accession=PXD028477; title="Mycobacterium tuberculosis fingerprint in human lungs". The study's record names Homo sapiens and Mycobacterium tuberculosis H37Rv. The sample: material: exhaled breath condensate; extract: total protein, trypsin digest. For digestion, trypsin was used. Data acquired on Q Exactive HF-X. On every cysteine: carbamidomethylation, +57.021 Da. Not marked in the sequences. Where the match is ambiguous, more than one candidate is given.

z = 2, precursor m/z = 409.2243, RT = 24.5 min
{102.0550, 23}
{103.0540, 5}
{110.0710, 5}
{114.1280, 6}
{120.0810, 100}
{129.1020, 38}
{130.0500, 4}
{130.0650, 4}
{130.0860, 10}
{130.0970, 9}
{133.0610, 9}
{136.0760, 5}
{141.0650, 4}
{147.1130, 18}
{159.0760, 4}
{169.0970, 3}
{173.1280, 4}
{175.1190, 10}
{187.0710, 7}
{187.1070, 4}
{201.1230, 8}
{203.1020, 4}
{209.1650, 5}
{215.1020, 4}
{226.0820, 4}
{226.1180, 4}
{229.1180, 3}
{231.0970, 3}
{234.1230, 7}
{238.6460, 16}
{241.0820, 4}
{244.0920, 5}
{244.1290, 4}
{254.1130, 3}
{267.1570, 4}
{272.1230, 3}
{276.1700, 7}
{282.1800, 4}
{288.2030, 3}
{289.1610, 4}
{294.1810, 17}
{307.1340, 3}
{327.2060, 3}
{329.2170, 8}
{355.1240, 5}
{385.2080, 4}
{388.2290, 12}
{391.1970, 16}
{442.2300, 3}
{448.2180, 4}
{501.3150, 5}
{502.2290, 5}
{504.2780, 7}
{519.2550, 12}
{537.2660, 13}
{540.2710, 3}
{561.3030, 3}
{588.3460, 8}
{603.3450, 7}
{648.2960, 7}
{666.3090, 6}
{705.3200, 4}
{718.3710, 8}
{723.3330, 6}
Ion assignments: 175.12: y1; 187.11: a2; 215.10: b2; 244.13: y4-NH3++; 276.17: y2; 391.20: y3; 504.28: y4; 603.35: y5; 718.37: y6
Call: VDVIDTR (prob. 0.80) or VDVSELR (prob. 0.10)
Another sequence also explains some of the peaks.
Probably co-isolated: FKDLGEENFK/3 at m/z 409.54, with 147.11: y1; 294.18: y2; 537.27: y4; 561.30: b5; 666.31: y5; 723.33: y6